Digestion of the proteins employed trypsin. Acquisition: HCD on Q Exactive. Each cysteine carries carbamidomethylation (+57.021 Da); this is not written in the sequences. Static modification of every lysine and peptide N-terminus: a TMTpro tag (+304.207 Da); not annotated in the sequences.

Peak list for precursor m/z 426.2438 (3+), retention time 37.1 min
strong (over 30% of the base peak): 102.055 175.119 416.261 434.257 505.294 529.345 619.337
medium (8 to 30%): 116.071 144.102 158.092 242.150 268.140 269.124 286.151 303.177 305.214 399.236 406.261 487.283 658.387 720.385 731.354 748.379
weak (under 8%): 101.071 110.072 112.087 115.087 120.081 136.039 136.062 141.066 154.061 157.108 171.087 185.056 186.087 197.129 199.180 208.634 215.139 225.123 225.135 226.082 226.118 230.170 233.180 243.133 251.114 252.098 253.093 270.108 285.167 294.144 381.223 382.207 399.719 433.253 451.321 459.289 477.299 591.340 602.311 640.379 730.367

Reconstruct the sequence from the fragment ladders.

Precursor m/z = 426.2438, charge = 3+, neutral mass = 1275.710 Da.

y ladder as read from the C-terminus, with water plus a proton (19.018) as the base:
y1 175.119: +156.101 = R
y2 303.177: +128.058 = Q
y3 416.261: +113.084 = L/I
y4 529.345: +113.084 = L/I
y5 658.387: +129.042 = E
Last y ion to MH+: 618.33 = a gap consistent with Q + W, after taking off the terminal +304.21

b series | from N-terminus | start H+ (1.007):
b1 434.257: +433.250 = E with the terminal +304.21
b2 505.294: +71.037 = A
b3 619.337: +114.043 = N
b4 748.379: +129.042 = E

The peptide that matches is EANEILQR, with a calculated mass of 1275.711 Da. The mass differences alone cannot distinguish L from I.

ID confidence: confident, 99%
Labelled peaks:
- imm. Q, 101.07
- imm. E, 102.06
- imm. R-NH3, 112.09
- y1-H2O, 157.11
- y1-NH3, 158.09
- y1, 175.12
- int AN, 186.09
- y3++, 208.63
- int EI-CO, 215.14
- int EI-H2O, 225.12
- int LQ, 242.15
- int EI, 243.13
- y2-H2O, 285.17
- y2-NH3, 286.15
- y2, 303.18
- intact tag, 305.21
- y3-NH3, 399.24
- a1, 406.26
- y3, 416.26
- b1, 434.26
- a2, 477.30
- b2-H2O, 487.28
- b2, 505.29
- y4, 529.35
- a3, 591.34
- b3-NH3, 602.31
- b3, 619.34
- y5-H2O, 640.38
- y5, 658.39
- a4, 720.39
- b4-H2O, 730.37
- b4-NH3, 731.35
- b4, 748.38